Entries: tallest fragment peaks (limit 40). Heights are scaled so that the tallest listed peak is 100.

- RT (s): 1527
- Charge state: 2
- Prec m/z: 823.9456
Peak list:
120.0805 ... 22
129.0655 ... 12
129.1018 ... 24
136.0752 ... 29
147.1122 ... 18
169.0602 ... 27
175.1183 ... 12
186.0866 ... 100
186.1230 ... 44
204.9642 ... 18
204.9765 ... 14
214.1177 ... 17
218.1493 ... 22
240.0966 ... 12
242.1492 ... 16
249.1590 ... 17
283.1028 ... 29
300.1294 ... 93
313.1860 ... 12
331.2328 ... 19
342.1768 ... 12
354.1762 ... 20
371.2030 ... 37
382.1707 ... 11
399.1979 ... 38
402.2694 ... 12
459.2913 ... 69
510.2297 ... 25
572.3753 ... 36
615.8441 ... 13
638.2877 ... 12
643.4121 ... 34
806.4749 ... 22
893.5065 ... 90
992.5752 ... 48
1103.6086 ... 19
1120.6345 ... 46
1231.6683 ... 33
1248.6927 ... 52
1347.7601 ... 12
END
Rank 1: GQNVQQVSYAIGALAK, probability 0.99
Chemical formula: C72H119N21O23
Cleavages seen: 14 of 15
Order taken from the database: G1-Q2
Peak assignments: 186.09 -> b2; 300.13 -> b3; 893.51 -> y9; 459.29 -> y5; 1248.69 -> y12; 992.58 -> y10; 1120.63 -> y11; 186.12 -> internal-NV-CO; 399.20 -> b4; 371.20 -> a4; 572.38 -> y6; 643.41 -> y7; 1231.67 -> y12-NH3; 283.10 -> b3-NH3; 136.08 -> immonium Y; 169.06 -> b2-NH3; 510.23 -> b5-NH3; 129.10 -> y1-H2O; 806.47 -> y8; 218.15 -> y2; 331.23 -> y3; 1103.61 -> y11-NH3; 147.11 -> y1; 214.12 -> internal-NV; 242.15 -> internal-AIG; 615.84 -> y12-H2O^2; 402.27 -> y4; 129.07 -> internal-GA; 342.18 -> internal-QNV; 638.29 -> b6-NH3; 313.19 -> internal-AIGA; 1347.76 -> y13; 382.17 -> b4-NH3

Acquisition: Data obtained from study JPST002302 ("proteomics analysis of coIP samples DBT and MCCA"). The biological source of the sample is Mus musculus. Experimental condition: genotype: wild type; treatment: anti-MCCA antibody pull-down. Protease: trypsin. Fragment spectra were generated by HCD and measured on Q Exactive.